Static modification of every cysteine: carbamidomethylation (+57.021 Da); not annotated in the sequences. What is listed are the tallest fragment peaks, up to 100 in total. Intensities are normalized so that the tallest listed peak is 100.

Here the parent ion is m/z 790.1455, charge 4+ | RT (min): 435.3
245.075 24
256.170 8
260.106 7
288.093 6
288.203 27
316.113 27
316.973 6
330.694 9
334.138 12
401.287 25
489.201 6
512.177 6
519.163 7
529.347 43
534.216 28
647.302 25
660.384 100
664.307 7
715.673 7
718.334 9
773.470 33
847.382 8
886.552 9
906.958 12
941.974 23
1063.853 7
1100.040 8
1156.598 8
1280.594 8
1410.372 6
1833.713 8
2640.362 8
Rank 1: AFDEAIAELDSLAEDSYKDSTLIMQLLR
Estimated confidence: 0.90
PTMs: none
Molecular formula: C138H221N33O49S
Monoisotopic mass: 3156.5537 Da
Precursor error: -0.2 ppm
Share of listed intensity explained: 77%
Bond coverage: 12 of 27
Protein: 14-3-3 protein epsilon (TRIADDRAFT_63383, B3S6H3)
Measured neutral mass: 3156.553 Da
Annotation:
660.384,y5
529.347,y4
773.470,y6
534.216,b5
316.113,int. DEA
288.203,y2
401.287,y3
647.302,b6
245.075,int. DE
941.974,y16²⁺
334.138,b3
330.694,y5²⁺
886.552,y7
718.334,b7
847.382,b8
260.106,int. MQ

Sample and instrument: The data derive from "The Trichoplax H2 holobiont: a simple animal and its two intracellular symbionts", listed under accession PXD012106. In terms of species, the sample is from Trichoplax sp. H2. Enzymatic digestion was performed using trypsin. Instrument: Q Exactive; fragmentation: HCD.